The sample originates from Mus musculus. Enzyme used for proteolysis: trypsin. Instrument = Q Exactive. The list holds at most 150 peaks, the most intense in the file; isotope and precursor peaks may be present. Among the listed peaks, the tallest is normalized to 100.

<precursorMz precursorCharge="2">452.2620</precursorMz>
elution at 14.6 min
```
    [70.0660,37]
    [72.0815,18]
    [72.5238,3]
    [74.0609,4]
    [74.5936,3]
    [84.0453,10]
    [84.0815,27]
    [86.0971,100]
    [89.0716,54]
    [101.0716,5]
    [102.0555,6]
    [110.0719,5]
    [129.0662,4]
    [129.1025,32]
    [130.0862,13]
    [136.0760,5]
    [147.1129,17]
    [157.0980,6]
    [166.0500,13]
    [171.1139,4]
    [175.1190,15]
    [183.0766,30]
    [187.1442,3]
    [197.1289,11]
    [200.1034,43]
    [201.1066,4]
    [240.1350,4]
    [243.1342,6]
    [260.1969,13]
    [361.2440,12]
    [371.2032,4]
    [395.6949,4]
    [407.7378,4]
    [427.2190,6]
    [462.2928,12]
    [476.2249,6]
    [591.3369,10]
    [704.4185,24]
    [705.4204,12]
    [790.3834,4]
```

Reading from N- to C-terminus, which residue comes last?
Lysine, i.e. K.

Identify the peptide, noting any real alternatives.
AQLETTLK
Estimated probability: 99%

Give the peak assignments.
74.0609 Imm-T | 84.0453 Imm-E-H2O | 84.0815 Imm-K-NH3 | 86.0971 Imm-L/I | 101.0716 Imm-Q | 102.0555 Imm-E | 129.1025 y(1)-H2O | 130.0862 y(1)-NH3 | 147.1129 y(1) | 183.0766 b(2)-NH3 | 200.1034 b(2) | 201.1066 b(2) 13C | 243.1342 int LE | 260.1969 y(2) | 361.2440 y(3) | 407.7378 y(7)-H2O²⁺ | 462.2928 y(4) | 591.3369 y(5) | 704.4185 y(6) | 705.4204 y(6) 13C

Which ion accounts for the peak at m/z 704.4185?
At m/z 704.4185 the ion is y(6), which denotes the last 6 residues (LETTLK), charge 1+.

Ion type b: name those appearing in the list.
b2.

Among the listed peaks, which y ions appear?
y1, y2, y3, y4, y5 and y6.

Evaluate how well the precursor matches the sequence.
Expected m/z 452.2609; deviation +2.4 ppm.